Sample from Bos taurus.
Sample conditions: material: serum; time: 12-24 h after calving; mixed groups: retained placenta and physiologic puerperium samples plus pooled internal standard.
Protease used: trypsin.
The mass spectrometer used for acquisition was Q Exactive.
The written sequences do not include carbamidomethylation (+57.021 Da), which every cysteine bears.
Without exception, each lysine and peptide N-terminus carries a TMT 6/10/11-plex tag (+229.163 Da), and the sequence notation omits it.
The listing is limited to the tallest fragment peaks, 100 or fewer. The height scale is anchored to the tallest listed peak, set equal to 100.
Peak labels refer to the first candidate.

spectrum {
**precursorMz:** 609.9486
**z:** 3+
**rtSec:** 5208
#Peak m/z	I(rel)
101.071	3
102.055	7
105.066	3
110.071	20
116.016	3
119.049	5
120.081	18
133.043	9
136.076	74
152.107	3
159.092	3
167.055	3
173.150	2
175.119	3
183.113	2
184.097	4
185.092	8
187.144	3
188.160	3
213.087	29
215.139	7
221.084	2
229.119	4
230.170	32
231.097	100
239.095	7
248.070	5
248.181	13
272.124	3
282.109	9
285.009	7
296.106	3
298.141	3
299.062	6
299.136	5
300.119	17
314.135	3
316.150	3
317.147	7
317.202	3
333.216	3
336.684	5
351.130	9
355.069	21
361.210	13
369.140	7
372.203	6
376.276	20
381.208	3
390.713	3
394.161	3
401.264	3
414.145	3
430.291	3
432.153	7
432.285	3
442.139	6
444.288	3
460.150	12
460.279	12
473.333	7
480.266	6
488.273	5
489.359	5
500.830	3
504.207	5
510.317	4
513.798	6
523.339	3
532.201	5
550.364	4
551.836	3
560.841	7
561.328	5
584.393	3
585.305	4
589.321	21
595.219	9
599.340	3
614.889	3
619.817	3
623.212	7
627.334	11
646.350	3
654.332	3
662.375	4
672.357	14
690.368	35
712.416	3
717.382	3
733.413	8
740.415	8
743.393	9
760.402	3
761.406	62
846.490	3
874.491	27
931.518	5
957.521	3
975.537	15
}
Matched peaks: 102.055 is imm(E) | 133.043 is imm(C(cam)) | 136.076 is imm(Y) | 187.144 is internal LT-CO | 213.087 is y2-H2O | 215.139 is internal LT | 229.119 is internal VE | 230.170 is tag ion | 231.097 is y2 | 248.070 is internal SC | 282.109 is internal PDS-H2O | 300.119 is internal PDS | 314.135 is internal TPD | 333.216 is a1 | 361.210 is b1 | 394.161 is y3 | 432.285 is a2 | 460.150 is internal PDSC | 460.279 is b2 | 561.328 is a3 | 589.321 is b3 | 623.212 is y5-H2O | 662.375 is a4 | 672.357 is b4-H2O | 690.368 is b4 | 733.413 is a5 | 743.393 is b5-H2O | 761.406 is b5 | 846.490 is a6 | 874.491 is b6 | 957.521 is b7-H2O | 975.537 is b7
Proposed peptide: MVETALTPDSCYPD, probability 99%
Intensity explained: 60% | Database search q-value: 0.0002 | Taxon: Bos taurus